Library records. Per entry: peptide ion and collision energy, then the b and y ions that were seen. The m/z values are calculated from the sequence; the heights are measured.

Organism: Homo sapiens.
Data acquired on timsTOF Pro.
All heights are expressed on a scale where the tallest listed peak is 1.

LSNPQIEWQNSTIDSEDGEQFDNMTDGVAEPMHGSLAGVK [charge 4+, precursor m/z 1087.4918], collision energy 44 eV
303.203	0.07 [y3]
315.166	1.00 [b3]
374.240	0.61 [y4]
487.324	0.63 [y5]
498.768	0.93 [y10^2+]
540.278	0.84 [b5]
631.377	0.29 [y7]
653.362	0.45 [b6]
676.853	0.46 [y14^2+]
768.436	0.67 [y8]
782.404	0.73 [b7]
850.411	0.07 [y17^2+]
964.946	0.73 [y19^2+]
968.484	0.57 [b8]
996.530	0.33 [y10]
1038.480	0.52 [y20^2+]
1096.542	0.62 [b9]
1102.509	0.19 [y21^2+]
1167.031	0.37 [y22^2+]
1195.541	0.68 [y23^2+]
1398.665	0.20 [b12]
1569.187	0.67 [y30^2+]

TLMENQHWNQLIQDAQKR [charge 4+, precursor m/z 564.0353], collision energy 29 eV
303.214	0.40 [y2]
309.172	0.71 [y5^2+]
502.310	0.54 [y4]
577.756	0.87 [b9^2+]
589.265	0.35 [b5]
607.336	0.33 [y10^2+]
617.337	1.00 [y5]
700.376	0.35 [y11^2+]
745.395	0.63 [y6]
858.479	0.57 [y7]
876.412	0.60 [b14^2+]
889.956	0.44 [y14^2+]
971.563	0.41 [y8]

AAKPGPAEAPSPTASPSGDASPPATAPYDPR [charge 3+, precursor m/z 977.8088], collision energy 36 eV
272.172	0.62 [y2]
387.199	0.47 [y3]
542.775	1.00 [y10^2+]
586.291	0.53 [y11^2+]
593.341	0.32 [b7]
647.315	0.39 [y5]
667.341	0.59 [b15^2+]
718.352	0.18 [y6]
722.383	0.45 [b8]
759.383	0.53 [b17^2+]
793.420	0.36 [b9]
799.876	0.77 [y16^2+]
843.392	0.40 [y17^2+]
845.408	0.56 [b19^2+]
880.926	0.83 [b20^2+]
924.442	0.74 [b21^2+]
977.505	0.67 [b11]
977.961	0.44 [y20^2+]
987.489	0.42 [y9]
1070.003	0.05 [y22^2+]
1084.542	0.36 [y10]
1143.056	0.29 [b26^2+]
1171.574	0.37 [y11]
1246.643	0.19 [b14]
1333.675	0.61 [b15]